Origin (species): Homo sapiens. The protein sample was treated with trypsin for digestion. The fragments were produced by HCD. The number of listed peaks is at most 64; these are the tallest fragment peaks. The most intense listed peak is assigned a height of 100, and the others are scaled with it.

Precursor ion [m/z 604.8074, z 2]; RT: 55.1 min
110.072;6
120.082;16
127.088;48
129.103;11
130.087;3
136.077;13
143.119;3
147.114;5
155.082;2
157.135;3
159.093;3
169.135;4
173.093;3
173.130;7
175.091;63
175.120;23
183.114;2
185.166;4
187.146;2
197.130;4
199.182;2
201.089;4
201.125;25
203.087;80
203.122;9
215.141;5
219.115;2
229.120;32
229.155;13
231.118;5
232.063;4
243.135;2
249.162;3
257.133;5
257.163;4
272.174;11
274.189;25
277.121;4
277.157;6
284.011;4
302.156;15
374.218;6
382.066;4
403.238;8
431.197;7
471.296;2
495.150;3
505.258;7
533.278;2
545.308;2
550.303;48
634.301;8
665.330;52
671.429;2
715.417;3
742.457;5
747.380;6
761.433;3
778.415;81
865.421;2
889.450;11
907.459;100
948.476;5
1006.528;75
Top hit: AMVELDFEVR
Posterior probability: 0.99
Elemental formula: C53H85N13O17S
Theoretical neutral mass: 1207.5907 Da
Mass error: +7.9 ppm
Backbone bonds with an ion: 8 of 9
Measured neutral mass: 1207.600 Da
Residues the ladder does not order: A1-M2
Ion assignments:
110.072;6 <n/a>
120.082;16 <imm F>
127.088;48 <n/a>
129.103;11 <n/a>
130.087;3 <n/a>
136.077;13 <n/a>
143.119;3 <n/a>
147.114;5 <n/a>
155.082;2 <n/a>
157.135;3 <n/a>
159.093;3 <n/a>
169.135;4 <n/a>
173.093;3 <n/a>
173.130;7 <n/a>
175.091;63 <a2>
175.120;23 <y1>
183.114;2 <n/a>
185.166;4 <n/a>
187.146;2 <n/a>
197.130;4 <n/a>
199.182;2 <n/a>
201.089;4 <n/a>
201.125;25 <VE-CO internal>
203.087;80 <b2>
203.122;9 <MV-CO internal>
215.141;5 <EL-CO internal>
219.115;2 <n/a>
229.120;32 <VE internal>
229.155;13 <n/a>
231.118;5 <MV internal>
232.063;4 <n/a>
243.135;2 <EL internal>
249.162;3 <n/a>
257.133;5 <n/a>
257.163;4 <y2-NH3>
272.174;11 <n/a>
274.189;25 <y2>
277.121;4 <FE internal>
277.157;6 <n/a>
284.011;4 <n/a>
302.156;15 <b3>
374.218;6 <n/a>
382.066;4 <n/a>
403.238;8 <y3>
431.197;7 <b4>
471.296;2 <n/a>
495.150;3 <n/a>
505.258;7 <n/a>
533.278;2 <y4-NH3>
545.308;2 <n/a>
550.303;48 <y4>
634.301;8 <n/a>
665.330;52 <y5>
671.429;2 <n/a>
715.417;3 <n/a>
742.457;5 <n/a>
747.380;6 <n/a>
761.433;3 <n/a>
778.415;81 <y6>
865.421;2 <n/a>
889.450;11 <y7-H2O>
907.459;100 <y7>
948.476;5 <n/a>
1006.528;75 <y8>